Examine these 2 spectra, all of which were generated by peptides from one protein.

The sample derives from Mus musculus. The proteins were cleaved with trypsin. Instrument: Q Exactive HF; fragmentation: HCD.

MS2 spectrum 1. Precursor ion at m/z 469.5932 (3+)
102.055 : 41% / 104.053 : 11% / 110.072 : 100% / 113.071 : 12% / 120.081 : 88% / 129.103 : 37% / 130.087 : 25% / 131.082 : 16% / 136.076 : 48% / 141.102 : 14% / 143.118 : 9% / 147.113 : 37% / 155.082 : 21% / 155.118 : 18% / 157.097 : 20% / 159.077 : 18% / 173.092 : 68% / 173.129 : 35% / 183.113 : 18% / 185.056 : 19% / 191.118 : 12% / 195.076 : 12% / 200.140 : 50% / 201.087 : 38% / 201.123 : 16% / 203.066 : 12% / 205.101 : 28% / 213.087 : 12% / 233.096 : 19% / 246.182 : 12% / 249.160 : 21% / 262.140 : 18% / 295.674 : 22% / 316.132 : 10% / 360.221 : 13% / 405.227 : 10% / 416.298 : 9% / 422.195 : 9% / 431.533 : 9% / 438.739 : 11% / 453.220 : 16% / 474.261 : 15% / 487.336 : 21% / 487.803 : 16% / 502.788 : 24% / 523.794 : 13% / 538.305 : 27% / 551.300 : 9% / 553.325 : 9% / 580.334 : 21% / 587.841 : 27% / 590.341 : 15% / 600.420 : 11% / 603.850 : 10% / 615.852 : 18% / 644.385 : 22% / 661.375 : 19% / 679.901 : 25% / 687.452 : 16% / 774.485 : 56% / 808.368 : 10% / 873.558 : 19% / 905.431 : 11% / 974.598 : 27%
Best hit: AETMTVSSLAIRK (prob. 0.99)
Fragment matches:
* 147.113 = y(1)
* 416.298 = y(3)
* 487.336 = y(4)
* 600.420 = y(5)
* 687.452 = y(6)
* 774.485 = y(7)
* 873.558 = y(8)
* 974.598 = y(9)
* 487.803 = y(9)^2
* 553.325 = y(10)^2
* 603.850 = y(11)^2
* 201.087 = b(2)
* 129.103 = y(1)-H2O
* 130.087 = y(1)-NH3
* 200.140 = y(3)-NH3^2
* 173.092 = a(2)
* 102.055 = Imm-E
* 104.053 = Imm-M

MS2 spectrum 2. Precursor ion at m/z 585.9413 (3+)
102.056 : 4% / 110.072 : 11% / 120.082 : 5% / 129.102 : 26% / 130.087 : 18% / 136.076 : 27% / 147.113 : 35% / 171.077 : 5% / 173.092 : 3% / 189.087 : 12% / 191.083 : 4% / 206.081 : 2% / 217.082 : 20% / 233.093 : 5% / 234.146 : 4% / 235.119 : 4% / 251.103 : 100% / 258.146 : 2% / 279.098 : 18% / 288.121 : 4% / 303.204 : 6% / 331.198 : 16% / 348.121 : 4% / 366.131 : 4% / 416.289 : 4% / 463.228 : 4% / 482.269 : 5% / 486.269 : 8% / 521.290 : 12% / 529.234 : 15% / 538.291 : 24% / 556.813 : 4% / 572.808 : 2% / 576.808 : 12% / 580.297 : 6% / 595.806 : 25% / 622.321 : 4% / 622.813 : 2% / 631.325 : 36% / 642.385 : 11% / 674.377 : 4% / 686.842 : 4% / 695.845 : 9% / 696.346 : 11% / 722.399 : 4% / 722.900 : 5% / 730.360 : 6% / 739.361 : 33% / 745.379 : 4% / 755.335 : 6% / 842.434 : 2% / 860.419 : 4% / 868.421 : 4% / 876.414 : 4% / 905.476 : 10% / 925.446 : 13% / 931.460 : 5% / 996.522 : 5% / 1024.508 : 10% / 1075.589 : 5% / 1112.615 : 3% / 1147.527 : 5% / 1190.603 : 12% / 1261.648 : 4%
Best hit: DYSEADGLSERTTPSK (prob. 0.99)
Fragment matches:
* 147.113 = y(1)
* 234.146 = y(2)
* 331.198 = y(3)
* 905.476 = y(8)
* 538.291 = y(10)^2
* 1190.603 = y(11)
* 595.806 = y(11)^2
* 1261.648 = y(12)
* 631.325 = y(12)^2
* 695.845 = y(13)^2
* 739.361 = y(14)^2
* 279.098 = b(2)
* 366.131 = b(3)
* 129.102 = y(1)-H2O
* 130.087 = y(1)-NH3
* 258.146 = y(5)-H2O^2
* 622.321 = y(12)-H2O^2
* 622.813 = y(12)-NH3^2
* 686.842 = y(13)-H2O^2
* 730.360 = y(14)-H2O^2
* 348.121 = b(3)-H2O
* 251.103 = a(2)
* 189.087 = int(SE-CO)
* 217.082 = int(SE)
* 288.121 = int(SEA)
* 486.269 = int(LSER)
* 102.056 = Imm-E
* 136.076 = Imm-Y
* 696.346 = y(13)^2 13C

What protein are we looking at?
Band 4.1-like protein 1 (Epb41l1, Q9Z2H5).

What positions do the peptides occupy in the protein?
DYSEADGLSERTTPSK (67-82), AETMTVSSLAIRK (696-708).

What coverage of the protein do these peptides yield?
Covered: 29 of 879 residues = 3%.